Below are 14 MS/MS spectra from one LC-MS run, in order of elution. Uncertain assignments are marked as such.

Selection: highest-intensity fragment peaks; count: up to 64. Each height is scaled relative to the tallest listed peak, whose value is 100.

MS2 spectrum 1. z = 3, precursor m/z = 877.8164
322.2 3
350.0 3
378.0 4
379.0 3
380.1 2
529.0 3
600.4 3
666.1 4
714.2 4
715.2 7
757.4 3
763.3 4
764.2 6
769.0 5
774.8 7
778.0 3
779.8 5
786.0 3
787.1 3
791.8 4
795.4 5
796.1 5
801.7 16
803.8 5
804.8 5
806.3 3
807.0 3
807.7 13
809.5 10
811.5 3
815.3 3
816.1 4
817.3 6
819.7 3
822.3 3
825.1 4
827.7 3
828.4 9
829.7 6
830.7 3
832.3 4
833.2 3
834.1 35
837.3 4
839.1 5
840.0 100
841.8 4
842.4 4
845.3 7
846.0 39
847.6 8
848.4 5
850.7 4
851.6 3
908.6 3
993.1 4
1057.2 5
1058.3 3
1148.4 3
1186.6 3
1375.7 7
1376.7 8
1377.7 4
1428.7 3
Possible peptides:
1) DSC[Carbamidomethyl]RKANKLIPGIGHRIKSRNNP	90%
Annotation:
y7 828.4
y18^2+ 993.1
y19^2+ 1057.2
b7 832.3
b10 1186.6
b21^3+ 801.7

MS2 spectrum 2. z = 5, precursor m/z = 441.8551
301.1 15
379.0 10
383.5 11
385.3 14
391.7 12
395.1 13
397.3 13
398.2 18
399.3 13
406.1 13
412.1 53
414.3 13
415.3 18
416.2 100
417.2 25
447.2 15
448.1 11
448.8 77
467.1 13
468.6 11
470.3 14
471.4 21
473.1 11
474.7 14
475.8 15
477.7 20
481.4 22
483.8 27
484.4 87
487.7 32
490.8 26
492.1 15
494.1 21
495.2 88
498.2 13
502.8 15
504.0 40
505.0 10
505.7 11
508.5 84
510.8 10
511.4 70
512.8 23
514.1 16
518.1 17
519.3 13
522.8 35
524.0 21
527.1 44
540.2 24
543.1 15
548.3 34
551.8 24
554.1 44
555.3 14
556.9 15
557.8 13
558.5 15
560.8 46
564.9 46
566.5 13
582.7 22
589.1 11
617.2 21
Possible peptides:
1) DGKDMKGLKILIKAKGKC[Carbamidomethyl]TT	99%
Annotation:
y10^2+ 560.8
b3 301.1
b4 416.2
b4 M+1 417.2

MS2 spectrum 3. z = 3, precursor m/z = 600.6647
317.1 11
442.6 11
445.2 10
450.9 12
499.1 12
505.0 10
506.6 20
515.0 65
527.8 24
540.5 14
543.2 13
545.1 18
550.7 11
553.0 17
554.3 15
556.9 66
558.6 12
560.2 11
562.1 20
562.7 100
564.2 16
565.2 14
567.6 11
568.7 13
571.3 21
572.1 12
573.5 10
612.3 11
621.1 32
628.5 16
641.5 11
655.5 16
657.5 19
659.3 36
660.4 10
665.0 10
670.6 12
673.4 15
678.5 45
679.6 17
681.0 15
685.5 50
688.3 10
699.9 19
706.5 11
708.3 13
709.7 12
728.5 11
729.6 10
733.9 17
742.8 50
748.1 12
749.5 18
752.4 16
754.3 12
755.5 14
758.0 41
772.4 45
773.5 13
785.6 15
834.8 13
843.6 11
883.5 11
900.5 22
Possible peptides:
1) DAMRAKVQKLVDKPSN	99%
Annotation:
y3 317.1
y4 445.2
y5 560.2
y6 659.3
y11^2+ 628.5
b6 673.4
b10^2+ 571.3
b11^2+ 621.1
b12^2+ 678.5
b13^2+ 742.8
b15^3+ 556.9
y5-NH3 543.2
y8^2+ or b8^2+ 450.9
y9^2+ or b9^2+ 515.0
y7 or b7 772.4
y8 or b8 900.5
y6 M+1 660.4

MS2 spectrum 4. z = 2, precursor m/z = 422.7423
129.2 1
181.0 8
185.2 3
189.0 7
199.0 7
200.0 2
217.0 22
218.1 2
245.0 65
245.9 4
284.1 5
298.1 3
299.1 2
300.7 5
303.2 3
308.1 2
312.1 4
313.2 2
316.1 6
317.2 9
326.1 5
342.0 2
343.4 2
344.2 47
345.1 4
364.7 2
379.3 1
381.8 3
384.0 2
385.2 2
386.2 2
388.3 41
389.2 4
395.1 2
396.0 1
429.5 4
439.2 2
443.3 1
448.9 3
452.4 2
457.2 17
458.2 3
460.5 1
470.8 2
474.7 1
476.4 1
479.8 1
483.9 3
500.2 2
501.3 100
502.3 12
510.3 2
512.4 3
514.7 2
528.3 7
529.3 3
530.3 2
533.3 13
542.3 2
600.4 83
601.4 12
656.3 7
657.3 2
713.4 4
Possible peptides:
1) DEVIAKGL	99%
Annotation:
y2 189.0
y3 317.2
y4 388.3
y5 501.3
y6 600.4
y6^2+ 300.7
b2 245.0
b3 344.2
b4 457.2
b5 528.3
b6 656.3
b7 713.4
b3-H2O 326.1
b4-H2O 439.2
a2 217.0
a3 316.1
a5 500.2
y4 M+1 389.2
b4 M+1 458.2
y5 M+1 502.3
b5 M+1 529.3
y6 M+1 601.4
b6 M+1 657.3

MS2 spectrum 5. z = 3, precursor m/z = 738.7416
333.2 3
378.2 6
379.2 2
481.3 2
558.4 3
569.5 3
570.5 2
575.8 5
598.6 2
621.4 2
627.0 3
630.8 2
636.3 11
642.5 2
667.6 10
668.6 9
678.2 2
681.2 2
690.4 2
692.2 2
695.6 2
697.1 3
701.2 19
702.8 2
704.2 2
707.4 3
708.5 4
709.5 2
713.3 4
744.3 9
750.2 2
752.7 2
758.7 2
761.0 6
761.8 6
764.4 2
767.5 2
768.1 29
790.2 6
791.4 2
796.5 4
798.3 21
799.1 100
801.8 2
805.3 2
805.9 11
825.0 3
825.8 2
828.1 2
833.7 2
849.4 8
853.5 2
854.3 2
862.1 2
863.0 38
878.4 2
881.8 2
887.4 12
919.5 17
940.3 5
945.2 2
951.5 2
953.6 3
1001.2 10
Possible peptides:
1) DVYLKPYFVEAYRPIRKG	90%
Annotation:
y13^2+ 798.3
y14^2+ 863.0
y16^3+ 667.6
b3 378.2
b3 M+1 379.2

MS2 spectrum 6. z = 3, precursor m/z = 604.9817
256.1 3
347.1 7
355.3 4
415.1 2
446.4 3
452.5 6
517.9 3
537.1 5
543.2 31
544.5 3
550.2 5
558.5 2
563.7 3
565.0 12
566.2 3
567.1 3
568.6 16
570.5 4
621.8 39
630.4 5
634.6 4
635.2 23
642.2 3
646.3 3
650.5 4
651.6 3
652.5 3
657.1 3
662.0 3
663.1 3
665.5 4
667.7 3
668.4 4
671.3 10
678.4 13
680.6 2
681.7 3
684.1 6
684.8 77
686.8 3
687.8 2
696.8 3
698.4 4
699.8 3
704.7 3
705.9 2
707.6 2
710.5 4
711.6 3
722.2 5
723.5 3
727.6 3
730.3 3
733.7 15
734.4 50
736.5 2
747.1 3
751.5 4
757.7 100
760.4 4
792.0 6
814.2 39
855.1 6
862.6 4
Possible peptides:
1) DAC[Carbamidomethyl]VVAVTSFISPYRK	90%
Annotation:
y5 650.5
y11^2+ 635.2
y12^2+ 684.8
y13^2+ 734.4
y14^2+ 814.2
y14^3+ 543.2
b3 347.1

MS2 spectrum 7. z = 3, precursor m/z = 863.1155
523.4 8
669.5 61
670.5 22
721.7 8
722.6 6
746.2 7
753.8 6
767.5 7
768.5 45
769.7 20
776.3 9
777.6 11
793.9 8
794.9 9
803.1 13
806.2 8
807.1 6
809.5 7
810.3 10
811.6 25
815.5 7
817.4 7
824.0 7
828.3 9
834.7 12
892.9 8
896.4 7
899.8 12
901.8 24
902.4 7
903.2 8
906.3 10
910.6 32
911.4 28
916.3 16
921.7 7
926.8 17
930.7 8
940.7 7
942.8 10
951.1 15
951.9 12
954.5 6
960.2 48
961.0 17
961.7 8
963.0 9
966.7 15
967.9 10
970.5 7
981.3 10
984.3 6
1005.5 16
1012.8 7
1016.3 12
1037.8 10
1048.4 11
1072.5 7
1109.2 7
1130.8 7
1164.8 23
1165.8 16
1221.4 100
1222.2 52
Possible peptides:
1) DRGC[Carbamidomethyl]IITNSNC[Carbamidomethyl]STAAVVVPLKALQ	90%
Annotation:
y6 669.5
y7 768.5
y9 966.7
y10 1037.8
b15^2+ 811.6
b17^2+ 910.6
b18^2+ 960.2
b22^2+ 1164.8
b23^2+ 1221.4
b18-H2O^2+ 951.1
y6 M+1 670.5
y7 M+1 769.7
y9 M+1 967.9

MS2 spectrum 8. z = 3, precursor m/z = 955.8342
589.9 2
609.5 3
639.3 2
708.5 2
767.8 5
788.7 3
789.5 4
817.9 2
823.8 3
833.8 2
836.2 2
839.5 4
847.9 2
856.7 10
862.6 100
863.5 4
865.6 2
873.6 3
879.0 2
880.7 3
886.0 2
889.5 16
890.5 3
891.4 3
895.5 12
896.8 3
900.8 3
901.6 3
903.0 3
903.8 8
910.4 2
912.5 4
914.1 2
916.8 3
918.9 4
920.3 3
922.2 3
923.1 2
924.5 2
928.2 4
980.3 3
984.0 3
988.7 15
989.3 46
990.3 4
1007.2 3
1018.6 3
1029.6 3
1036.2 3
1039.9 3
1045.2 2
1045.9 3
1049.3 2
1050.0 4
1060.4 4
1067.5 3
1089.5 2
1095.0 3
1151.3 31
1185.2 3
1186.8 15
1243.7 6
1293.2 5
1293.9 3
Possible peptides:
1) DHLKPEVVMEVVEATKGNPNIANVVY	99%
Annotation:
y8 889.5
b16^2+ 903.8
b18^2+ 989.3
b21^2+ 1151.3
b24^3+ 862.6
b24-H2O^3+ 856.7
y22^2+ or b22^2+ 1186.8
y8 M+1 890.5

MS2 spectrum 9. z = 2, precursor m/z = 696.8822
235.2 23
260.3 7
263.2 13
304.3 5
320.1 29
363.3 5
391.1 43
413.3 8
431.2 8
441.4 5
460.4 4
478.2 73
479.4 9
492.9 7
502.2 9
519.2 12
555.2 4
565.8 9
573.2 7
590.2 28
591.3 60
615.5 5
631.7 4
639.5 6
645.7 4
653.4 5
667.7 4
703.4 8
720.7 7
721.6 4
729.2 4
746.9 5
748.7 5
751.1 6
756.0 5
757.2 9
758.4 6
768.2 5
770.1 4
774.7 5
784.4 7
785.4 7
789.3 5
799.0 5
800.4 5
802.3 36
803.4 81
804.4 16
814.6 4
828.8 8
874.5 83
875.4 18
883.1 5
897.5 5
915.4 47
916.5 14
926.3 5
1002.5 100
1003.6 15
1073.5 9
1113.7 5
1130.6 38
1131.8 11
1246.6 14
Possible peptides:
1) DFGAQAIVISMLK	99%
Annotation:
y4 478.2
y5 591.3
y7 803.4
y8 874.5
y9 1002.5
y10 1073.5
y11 1130.6
y11^2+ 565.8
y12^2+ 639.5
b2 263.2
b3 320.1
b5 519.2
b6 590.2
b7 703.4
b8 802.3
b9 915.4
b12 1246.6
b8-H2O 784.4
b9-H2O 897.5
b4 or y3 391.1
b5-NH3 or y9^2+ 502.2
y4 M+1 479.4
y7 M+1 804.4
y8 M+1 875.4
b9 M+1 916.5
y9 M+1 1003.6
y11 M+1 1131.8

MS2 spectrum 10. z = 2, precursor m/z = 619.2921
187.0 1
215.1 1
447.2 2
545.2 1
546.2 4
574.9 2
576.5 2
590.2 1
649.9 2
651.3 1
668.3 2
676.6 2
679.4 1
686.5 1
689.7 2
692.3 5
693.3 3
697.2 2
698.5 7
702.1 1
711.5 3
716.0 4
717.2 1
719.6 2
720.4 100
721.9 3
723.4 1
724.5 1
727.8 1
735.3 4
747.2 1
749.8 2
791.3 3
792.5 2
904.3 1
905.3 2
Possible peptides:
1) DAVQMFVLDEA	90%
Annotation:
y4 447.2
y5 546.2
b6 692.3
b7 791.3
b7 M+1 792.5

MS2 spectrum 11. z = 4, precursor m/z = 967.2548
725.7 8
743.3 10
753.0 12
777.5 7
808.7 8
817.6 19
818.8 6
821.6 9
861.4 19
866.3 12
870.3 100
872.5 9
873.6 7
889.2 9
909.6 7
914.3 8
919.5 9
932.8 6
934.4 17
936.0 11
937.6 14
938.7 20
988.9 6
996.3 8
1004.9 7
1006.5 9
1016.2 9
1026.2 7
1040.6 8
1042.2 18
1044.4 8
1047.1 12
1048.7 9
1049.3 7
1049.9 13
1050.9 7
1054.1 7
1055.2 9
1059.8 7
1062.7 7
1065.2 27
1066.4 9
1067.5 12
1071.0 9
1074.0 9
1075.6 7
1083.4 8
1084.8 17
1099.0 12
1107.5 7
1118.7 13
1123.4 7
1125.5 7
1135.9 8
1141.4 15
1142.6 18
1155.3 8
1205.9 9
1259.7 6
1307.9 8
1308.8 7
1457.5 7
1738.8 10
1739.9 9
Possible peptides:
1) DSLQGKNPILSVVSFLAKMVPPSSFTQKSSAKEEES	90%
Annotation:
y8 866.3
y15^2+ 821.6
y16 1738.8
y16^2+ 870.3
y17^2+ 919.5
y20^2+ 1084.8
y21^2+ 1141.4
y24^2+ 1307.9
y26^3+ 934.4
y29^3+ 1042.2
b7 743.3
y20-H2O^2+ 1075.6
y16 M+1 1739.9

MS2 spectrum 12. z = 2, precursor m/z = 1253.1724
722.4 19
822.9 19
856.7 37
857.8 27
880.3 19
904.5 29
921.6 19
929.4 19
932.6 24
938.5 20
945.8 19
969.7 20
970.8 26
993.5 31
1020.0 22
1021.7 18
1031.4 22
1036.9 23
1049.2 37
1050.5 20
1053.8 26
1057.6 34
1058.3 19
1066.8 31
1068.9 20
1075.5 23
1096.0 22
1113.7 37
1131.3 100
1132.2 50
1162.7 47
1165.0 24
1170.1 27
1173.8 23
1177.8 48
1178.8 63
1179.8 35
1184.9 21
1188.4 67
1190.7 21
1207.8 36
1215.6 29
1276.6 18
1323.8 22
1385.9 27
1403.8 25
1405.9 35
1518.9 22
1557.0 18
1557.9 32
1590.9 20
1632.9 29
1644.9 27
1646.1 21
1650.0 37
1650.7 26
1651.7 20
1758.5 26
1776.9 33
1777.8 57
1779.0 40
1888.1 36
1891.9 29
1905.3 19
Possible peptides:
1) TSSVLIQGYEEDDVLKLLQELL	99%
Annotation:
y7 856.7
y8 969.7
y9 1068.9
y13 1557.0
y15 1776.9
y16 1905.3
b11 1207.8
b15 1650.0
b16 1777.8
b20^2+ 1131.3
b9-NH3 932.6
b11-NH3 1190.7
b14-H2O 1518.9
b15-NH3 1632.9
a9 921.6
b16 M+1 1779.0

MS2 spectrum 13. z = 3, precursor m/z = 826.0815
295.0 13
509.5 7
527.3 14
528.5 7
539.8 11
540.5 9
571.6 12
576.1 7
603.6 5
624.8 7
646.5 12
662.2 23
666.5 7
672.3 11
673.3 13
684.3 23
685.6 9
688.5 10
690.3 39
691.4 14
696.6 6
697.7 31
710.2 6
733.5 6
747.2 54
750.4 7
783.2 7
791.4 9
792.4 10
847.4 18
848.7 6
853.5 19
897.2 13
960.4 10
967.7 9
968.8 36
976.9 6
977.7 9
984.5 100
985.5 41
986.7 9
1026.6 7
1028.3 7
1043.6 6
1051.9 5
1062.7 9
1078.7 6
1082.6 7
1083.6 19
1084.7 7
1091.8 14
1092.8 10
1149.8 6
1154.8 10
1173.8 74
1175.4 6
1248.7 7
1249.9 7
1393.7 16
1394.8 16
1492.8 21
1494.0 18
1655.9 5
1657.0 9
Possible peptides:
1) DEPSAALYLTNFAVYPTVTQYL	90%
Annotation:
y2 295.0
y8 984.5
y9 1083.6
y10 1154.8
b7 684.3
b8 847.4
b9 960.4
b11 1175.4
b12^2+ 662.2
b13 1393.7
b13^2+ 697.7
b14 1492.8
b14^2+ 747.2
b15 1655.9
b18^2+ 976.9
b20^2+ 1091.8
b10-H2O 1043.6
b13-H2O^2+ 688.5
b20-H2O^2+ 1082.6
y8 M+1 985.5
y9 M+1 1084.7
b13 M+1 1394.8

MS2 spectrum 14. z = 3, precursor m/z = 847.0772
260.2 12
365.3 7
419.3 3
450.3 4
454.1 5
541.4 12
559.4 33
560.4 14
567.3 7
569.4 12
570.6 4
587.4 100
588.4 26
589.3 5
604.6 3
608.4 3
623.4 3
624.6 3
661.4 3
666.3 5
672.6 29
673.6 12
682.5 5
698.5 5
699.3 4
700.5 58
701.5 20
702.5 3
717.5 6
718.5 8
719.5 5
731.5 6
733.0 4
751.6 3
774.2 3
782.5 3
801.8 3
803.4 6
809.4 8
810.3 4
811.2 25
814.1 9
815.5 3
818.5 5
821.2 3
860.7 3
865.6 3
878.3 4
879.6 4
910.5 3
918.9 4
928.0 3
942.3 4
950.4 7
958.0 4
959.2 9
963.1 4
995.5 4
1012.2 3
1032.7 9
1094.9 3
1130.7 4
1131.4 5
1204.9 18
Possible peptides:
1) DAIVEANNDPSVNGIMIYFPVFN	60%
Annotation:
y5 623.4
b9 942.3
b18^2+ 959.2
b19^2+ 1032.7
b21^2+ 1130.7
b8-H2O 809.4

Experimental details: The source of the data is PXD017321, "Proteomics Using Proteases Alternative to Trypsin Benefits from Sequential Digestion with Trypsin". The sample is from Schizosaccharomyces pombe OY26. Sample conditions: strain: oy26; material: whole cell lysate; extract: in-gel digest with AspN. Proteolysis was carried out with Asp-N. Acquired on LTQ Orbitrap Elite with CID. Fragments were measured at unit resolution, so match them within 0.5 m/z.